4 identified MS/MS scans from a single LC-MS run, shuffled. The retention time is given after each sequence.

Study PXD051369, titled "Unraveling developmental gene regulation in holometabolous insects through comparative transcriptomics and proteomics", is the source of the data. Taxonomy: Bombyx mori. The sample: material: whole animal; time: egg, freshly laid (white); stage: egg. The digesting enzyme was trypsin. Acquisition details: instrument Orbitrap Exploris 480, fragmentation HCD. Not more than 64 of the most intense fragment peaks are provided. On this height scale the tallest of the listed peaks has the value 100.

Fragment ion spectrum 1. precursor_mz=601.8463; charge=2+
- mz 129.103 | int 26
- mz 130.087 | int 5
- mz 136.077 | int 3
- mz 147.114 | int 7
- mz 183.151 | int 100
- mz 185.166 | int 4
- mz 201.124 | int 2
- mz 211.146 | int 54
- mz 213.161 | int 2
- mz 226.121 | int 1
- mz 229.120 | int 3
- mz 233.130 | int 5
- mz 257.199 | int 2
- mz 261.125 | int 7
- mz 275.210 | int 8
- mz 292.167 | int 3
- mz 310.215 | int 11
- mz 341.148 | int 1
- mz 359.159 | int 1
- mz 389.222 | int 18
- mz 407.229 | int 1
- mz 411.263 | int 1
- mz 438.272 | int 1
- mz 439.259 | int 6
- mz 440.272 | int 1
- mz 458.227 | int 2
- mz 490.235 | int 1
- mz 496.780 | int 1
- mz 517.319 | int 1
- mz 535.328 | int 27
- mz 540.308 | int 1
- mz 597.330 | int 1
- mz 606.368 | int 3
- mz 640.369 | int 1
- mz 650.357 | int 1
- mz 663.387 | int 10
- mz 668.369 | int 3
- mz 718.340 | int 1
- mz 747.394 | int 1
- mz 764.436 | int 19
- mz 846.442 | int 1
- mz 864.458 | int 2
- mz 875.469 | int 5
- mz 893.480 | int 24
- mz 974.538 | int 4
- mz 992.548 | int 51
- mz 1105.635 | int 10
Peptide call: PIVETGAPYKK [0.99]
Peak assignments: {"183.151": "a2", "211.146": "b2", "992.548": "y9", "535.328": "y4", "129.103": "y1-H2O", "893.480": "y8", "764.436": "y7", "389.222": "int. PYK", "310.215": "b3", "1105.635": "y10", "663.387": "y6", "275.210": "y2", "147.114": "y1", "261.125": "int. PY", "439.259": "b4", "875.469": "y8-H2O", "130.087": "y1-NH3", "233.130": "int. PY-CO", "185.166": "int. IV-CO", "974.538": "y9-H2O", "229.120": "int. VE", "668.369": "b7", "606.368": "y5", "292.167": "int. YK", "136.077": "Y immonium", "213.161": "int. IV", "201.124": "int. VE-CO", "257.199": "y2-H2O", "496.780": "y9(2+)", "359.159": "int. ETGA", "438.272": "y3", "640.369": "a7", "517.319": "y4-H2O", "650.357": "b7-H2O", "540.308": "b5", "411.263": "a4", "597.330": "b6", "226.121": "int. GAP"}
Eluted at 60.6 min

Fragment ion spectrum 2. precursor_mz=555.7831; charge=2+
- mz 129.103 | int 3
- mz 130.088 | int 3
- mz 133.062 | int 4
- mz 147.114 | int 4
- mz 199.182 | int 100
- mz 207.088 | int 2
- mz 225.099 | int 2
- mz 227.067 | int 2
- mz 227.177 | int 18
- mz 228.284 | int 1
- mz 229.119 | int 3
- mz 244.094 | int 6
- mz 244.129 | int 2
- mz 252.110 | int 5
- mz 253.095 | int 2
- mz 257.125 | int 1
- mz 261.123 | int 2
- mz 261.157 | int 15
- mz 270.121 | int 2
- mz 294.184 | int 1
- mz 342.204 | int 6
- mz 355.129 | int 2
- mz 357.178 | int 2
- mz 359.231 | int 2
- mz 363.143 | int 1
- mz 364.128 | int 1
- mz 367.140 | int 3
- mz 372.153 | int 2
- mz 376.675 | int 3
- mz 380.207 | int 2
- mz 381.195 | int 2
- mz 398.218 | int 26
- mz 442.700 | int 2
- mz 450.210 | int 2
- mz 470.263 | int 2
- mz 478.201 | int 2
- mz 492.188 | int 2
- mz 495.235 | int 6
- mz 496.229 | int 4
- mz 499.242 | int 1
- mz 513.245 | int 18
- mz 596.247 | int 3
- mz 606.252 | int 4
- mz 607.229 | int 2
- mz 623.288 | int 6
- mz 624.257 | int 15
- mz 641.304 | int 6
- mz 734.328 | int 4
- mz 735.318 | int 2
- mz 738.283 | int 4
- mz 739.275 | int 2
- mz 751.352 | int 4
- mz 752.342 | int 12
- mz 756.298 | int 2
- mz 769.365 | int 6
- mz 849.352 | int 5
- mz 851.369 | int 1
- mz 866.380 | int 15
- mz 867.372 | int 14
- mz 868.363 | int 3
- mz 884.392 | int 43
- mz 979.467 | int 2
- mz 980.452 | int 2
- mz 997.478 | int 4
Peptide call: LIDQQN[Deamidated]HNK [0.98]
Peak assignments: {"199.182": "a2", "884.392": "y7", "398.218": "y3", "227.177": "b2", "513.245": "y4", "261.157": "y2", "866.380": "y7-H2O", "867.372": "y7-NH3", "752.342": "y6-NH3", "244.094": "int. DQ", "495.235": "y4-H2O", "769.365": "y6", "342.204": "b3", "641.304": "y5", "252.110": "int. HN", "997.478": "y8", "147.114": "y1", "130.088": "y1-NH3", "129.103": "y1-H2O", "229.119": "int. ID", "367.140": "int. N[Deamidated]HN", "376.675": "y6-NH3(2+)", "225.099": "int. N[Deamidated]H-CO", "980.452": "y8-NH3", "244.129": "y2-NH3", "442.700": "y7(2+)", "380.207": "y3-H2O", "372.153": "int. DQQ", "470.263": "b4", "979.467": "y8-H2O", "357.178": "int. IDQ", "381.195": "y3-NH3", "253.095": "int. N[Deamidated]H", "499.242": "y8(2+)", "257.125": "y4(2+)"}
Eluted at 18.6 min

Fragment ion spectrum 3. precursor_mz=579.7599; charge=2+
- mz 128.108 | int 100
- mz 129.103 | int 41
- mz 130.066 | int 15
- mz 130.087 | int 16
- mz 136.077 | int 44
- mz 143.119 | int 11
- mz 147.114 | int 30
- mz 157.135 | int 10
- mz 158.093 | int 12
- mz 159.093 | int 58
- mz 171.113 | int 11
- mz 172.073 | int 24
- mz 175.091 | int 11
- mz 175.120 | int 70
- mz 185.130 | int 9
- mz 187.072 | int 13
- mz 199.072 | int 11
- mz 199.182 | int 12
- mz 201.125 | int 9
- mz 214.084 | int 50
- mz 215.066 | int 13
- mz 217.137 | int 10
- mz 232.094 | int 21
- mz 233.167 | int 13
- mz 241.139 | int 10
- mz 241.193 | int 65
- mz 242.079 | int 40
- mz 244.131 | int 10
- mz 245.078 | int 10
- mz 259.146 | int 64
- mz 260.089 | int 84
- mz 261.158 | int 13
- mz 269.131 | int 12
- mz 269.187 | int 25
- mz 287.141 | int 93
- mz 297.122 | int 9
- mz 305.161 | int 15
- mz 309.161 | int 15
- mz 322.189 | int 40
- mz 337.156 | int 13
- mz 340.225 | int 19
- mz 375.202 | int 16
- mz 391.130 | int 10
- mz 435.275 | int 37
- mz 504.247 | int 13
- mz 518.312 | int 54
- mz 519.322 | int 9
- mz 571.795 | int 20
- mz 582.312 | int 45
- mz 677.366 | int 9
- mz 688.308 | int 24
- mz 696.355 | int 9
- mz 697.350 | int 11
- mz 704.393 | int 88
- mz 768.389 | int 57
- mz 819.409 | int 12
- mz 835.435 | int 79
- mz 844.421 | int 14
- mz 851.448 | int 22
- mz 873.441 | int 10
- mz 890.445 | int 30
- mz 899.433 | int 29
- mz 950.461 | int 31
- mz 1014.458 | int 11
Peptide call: [Carbamidomethyl]-SDMWM[Oxidation]IFR [0.85]
Peak assignments: {"704.393": "y5-CH4SO", "260.089": "b2", "835.435": "y6-CH4SO", "175.120": "y1", "159.093": "W immonium", "768.389": "y5", "518.312": "y4-CH4SO", "582.312": "y4", "242.079": "b2-H2O", "322.189": "y2", "435.275": "y3", "950.461": "y7-CH4SO", "899.433": "y6", "232.094": "a2", "305.161": "y2-NH3", "158.093": "y1-NH3", "1014.458": "y7", "391.130": "b3"}
Eluted at 105.1 min

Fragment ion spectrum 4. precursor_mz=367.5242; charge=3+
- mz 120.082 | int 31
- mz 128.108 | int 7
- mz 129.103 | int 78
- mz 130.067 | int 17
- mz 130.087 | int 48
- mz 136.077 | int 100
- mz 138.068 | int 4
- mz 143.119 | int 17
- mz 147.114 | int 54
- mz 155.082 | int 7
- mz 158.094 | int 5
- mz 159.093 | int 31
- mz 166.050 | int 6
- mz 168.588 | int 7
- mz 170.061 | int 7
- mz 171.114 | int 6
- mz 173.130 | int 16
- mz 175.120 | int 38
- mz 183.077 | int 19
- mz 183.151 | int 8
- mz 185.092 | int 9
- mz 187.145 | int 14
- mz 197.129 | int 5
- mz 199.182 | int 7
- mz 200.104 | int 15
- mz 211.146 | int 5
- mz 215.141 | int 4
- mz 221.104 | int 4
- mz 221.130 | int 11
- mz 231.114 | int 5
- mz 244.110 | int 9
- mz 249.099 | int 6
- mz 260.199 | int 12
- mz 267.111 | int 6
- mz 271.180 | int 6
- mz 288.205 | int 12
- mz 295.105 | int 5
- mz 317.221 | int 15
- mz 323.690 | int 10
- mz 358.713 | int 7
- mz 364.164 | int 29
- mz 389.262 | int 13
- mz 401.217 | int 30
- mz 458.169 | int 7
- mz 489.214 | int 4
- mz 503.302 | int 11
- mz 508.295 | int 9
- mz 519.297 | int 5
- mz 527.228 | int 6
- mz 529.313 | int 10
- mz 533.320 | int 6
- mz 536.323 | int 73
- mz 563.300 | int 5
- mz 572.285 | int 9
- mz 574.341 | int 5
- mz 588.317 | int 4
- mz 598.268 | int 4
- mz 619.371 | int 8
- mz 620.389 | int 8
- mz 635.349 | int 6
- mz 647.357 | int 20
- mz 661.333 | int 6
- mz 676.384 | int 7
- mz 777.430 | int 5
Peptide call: PEHYAWGIK [0.99]
Peak assignments: {"136.077": "Y immonium", "129.103": "y1-H2O", "147.114": "y1", "130.087": "y1-NH3", "159.093": "W immonium", "364.164": "b3", "317.221": "y3", "260.199": "y2", "503.302": "y4", "527.228": "b4", "574.341": "y5", "598.268": "b5"}
Eluted at 53.8 min